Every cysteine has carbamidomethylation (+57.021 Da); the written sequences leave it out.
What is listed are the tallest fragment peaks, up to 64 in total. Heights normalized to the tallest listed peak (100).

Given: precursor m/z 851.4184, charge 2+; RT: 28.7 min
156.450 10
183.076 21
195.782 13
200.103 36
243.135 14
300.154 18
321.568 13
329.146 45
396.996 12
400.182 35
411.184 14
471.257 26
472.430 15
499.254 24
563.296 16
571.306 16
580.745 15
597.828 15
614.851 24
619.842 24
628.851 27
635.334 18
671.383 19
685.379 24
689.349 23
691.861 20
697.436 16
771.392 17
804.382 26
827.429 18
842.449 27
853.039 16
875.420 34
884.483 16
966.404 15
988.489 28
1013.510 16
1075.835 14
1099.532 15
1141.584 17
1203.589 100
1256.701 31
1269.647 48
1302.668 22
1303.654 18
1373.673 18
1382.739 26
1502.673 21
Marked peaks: 689.35 = y6, 804.38 = y7 +D, 875.42 = y8 +A, 988.49 = y9 +L, 1203.59 = y11 +SQ, 1302.67 = y12 +V, 1373.67 = y13 +A, 200.10 = b2 +AQ, 329.15 = b3 +E, 400.18 = b4 +A, 499.25 = b5 +V, 827.43 = b8 +SQL, 1013.51 = b10 +AD, 1141.58 = b11 +K, 571.31 = b11 2+, 1269.65 = b12 +Q, 635.33 = b12 2+, 1382.74 = b13 +L, 691.86 = b13 2+, 1099.53 = y10-NH3, 183.08 = b2-NH3, 471.26 = a5, 243.14 = LE internal, 300.15 = EAV internal
Proposed sequence: AQEAVSQLADKQLEGD
Reliability: 99%
Precursor mass error: +0.3 ppm
Species: Ferrimicrobium acidiphilum
Measured neutral mass: 1700.822 Da
Order not fixed by the main ion series: A1-Q2, S6-Q7, E14-D16

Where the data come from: Species: Ferrimicrobium acidiphilum DSM 19497. Experimental condition: strain: DSM 19497; material: cells. Proteolysis: trypsin. Spectra were recorded on Orbitrap Fusion using HCD fragmentation.